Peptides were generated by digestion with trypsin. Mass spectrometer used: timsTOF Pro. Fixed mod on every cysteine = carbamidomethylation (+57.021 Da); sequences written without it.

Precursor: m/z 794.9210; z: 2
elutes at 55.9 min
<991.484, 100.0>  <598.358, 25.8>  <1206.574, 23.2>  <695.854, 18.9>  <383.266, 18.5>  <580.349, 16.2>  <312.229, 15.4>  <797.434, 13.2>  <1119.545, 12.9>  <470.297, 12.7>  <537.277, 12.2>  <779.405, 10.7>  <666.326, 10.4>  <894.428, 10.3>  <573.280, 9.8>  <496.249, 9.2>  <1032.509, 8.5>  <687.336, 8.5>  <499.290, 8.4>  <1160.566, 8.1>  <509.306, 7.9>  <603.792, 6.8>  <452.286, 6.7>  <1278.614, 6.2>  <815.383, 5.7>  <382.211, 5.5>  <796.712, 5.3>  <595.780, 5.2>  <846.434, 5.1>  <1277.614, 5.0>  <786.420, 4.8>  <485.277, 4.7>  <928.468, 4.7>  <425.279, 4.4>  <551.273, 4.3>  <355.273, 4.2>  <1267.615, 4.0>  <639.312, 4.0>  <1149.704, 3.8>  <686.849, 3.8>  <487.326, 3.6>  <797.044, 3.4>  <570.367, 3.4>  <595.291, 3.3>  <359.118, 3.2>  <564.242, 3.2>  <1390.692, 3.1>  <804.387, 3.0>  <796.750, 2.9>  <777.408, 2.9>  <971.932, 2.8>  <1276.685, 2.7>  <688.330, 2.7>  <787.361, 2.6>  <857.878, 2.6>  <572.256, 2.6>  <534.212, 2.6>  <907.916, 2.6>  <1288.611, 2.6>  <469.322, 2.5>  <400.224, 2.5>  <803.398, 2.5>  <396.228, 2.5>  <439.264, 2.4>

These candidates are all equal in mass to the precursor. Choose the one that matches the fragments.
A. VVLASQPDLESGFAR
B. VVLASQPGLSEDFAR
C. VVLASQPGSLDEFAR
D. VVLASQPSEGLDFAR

Best fit: A
Matched fragment ions of the b and y series: 17 for A, 14 for B, 14 for C and 14 for D.

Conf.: 99%
Ions assigned: 991.484 = y_9; 598.358 = b_6; 1206.574 = y_11; 695.854 = y_13 2+; 383.266 = b_4; 580.349 = b_6-H2O; 312.229 = b_3; 1119.545 = y_10; 470.297 = b_5; 537.277 = y_5; 779.405 = y_7; 666.326 = y_6; 894.428 = y_8; 496.249 = y_9 2+; 687.336 = y_13-NH3 2+; 603.792 = y_11 2+; 452.286 = b_5-H2O; 1278.614 = y_12 isotope; 1277.614 = y_12; 551.273 = y_10-H2O 2+; 355.273 = a_4; 639.312 = y_12 2+; 686.849 = y_13-H2O 2+; 1390.692 = y_13